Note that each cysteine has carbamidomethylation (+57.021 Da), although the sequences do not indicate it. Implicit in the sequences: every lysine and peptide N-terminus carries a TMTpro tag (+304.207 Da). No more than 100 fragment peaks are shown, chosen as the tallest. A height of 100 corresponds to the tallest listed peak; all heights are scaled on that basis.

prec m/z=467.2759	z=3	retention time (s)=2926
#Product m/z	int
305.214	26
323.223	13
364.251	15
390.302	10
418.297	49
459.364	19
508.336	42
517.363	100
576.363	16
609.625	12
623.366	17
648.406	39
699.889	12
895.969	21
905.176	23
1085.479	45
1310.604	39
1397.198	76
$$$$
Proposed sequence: LVMEDGK
P(correct): 0.98
Not ruled out: none in contention
PTMs: only the fixed ones; Calculated monoisotopic mass: 1398.8038 Da; Cleavages seen: 5 of 6; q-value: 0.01; From protein: Glutamine--tRNA ligase (QARS1, P47897); Position in protein: 406-412; Organism: Homo sapiens
Matched peaks: y2+ at 508.336; y3+ at 623.366; b1+ at 418.297; b2+ at 517.363; b3+ at 648.406; a1+ at 390.302; cleaved tag at 305.214

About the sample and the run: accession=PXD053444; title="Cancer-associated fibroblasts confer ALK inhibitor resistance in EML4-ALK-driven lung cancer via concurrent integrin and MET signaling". Taxonomy: Homo sapiens. Urea lysis, reduction/alkylation, Lys-C digestion, TMTpro 16-plex labelling, pooling, high-pH reversed-phase fractionation into 24 concatenated fractions; nanoLC C18 120-min gradient, Q Exactive HF-X, top-20 DDA. Experimental condition: run type: fraction series; extract: whole proteome (no phospho-enrichment); tmt channels: vehicle (DMSO) or ALK inhibitor (AL1), monoculture or coculture with fibroblasts, 4 replicates each; fraction: 15.